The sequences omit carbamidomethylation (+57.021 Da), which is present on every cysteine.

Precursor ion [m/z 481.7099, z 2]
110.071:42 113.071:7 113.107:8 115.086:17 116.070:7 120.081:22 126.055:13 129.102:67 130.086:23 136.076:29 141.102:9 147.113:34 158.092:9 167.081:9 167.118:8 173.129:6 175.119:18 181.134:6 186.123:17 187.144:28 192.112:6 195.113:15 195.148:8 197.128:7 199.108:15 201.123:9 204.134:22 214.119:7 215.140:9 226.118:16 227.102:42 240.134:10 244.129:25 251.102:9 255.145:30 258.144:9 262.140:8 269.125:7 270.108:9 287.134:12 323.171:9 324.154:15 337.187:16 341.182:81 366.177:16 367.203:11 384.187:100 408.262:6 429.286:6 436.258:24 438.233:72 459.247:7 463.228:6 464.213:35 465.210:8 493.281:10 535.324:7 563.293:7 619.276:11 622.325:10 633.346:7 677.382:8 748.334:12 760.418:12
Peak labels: 175.12 (y1 +R); 459.25 (y3 +HF); 619.28 (y4 +C); 158.09 (y1-NH3); 110.07 (imm. H); 120.08 (imm. F)
What it could be:
1) DDLCHFR, fairly confident, 90%
Modified residues: only the fixed ones | Elemental formula: C40H59N13O13S | Calculated monoisotopic mass: 961.4076 Da | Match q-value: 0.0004 | Protein match: RB1-inducible coiled-coil protein 1 (Rb1cc1, Q9ESK9) | Residues: 816-822 | Protein's organism: Mus musculus | Precursor neutral mass: 961.405 Da

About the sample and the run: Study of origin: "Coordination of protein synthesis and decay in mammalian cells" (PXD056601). The analysed material came from Mus musculus. The protease here was trypsin. The spectra come from Orbitrap Exploris 480, and fragmentation was by HCD.